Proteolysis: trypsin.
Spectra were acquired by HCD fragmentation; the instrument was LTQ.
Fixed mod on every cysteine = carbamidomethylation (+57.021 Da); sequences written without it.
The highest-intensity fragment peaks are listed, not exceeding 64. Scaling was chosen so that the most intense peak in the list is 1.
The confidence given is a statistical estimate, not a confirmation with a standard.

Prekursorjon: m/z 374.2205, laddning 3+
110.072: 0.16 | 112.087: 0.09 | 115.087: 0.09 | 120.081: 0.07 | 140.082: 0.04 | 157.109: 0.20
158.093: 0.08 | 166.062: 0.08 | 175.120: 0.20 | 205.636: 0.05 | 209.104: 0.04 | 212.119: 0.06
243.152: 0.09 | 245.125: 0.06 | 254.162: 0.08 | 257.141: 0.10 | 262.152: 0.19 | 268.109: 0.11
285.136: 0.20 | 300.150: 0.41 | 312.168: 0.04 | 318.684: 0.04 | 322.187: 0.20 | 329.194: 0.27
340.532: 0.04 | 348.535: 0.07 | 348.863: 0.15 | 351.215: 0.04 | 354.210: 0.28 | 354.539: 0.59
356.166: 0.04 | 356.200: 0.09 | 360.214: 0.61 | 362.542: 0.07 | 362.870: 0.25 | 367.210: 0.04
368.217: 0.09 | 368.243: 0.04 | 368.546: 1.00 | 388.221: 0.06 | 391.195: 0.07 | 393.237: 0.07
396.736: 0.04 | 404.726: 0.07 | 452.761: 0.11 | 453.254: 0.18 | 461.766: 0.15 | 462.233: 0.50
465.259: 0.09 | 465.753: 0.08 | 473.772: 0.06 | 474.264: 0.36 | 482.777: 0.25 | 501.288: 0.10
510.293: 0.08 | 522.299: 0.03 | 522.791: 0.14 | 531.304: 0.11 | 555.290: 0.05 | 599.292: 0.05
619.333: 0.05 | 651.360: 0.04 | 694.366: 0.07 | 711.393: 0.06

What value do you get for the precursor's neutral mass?
First m/z − 1.00728, then × 3: 1119.640 Da.

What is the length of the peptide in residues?
9 amino acid residues.

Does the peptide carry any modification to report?
No modification to report.

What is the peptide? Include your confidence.
RPRPERPGR 99%

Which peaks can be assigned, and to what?
prec-NH3+++	368.546
y8-NH3++	474.264
y3	329.194
y8++	482.777
y8+++	322.187
y1	175.120
y1-H2O	157.109
y6++	356.200
b8-NH3++	465.259
imm(R-NH3)	112.087
prec-H2O+++	368.217
y4++	243.152
y1-NH3	158.093
b2	254.162
y6-NH3	694.366
b3-NH3	393.237
b6-NH3++	388.221
y6	711.393
b8++	473.772
b3++	205.636
b5-NH3	619.333
b5++	318.684
b6++	396.736
internal-PRP	351.215
y3-NH3	312.168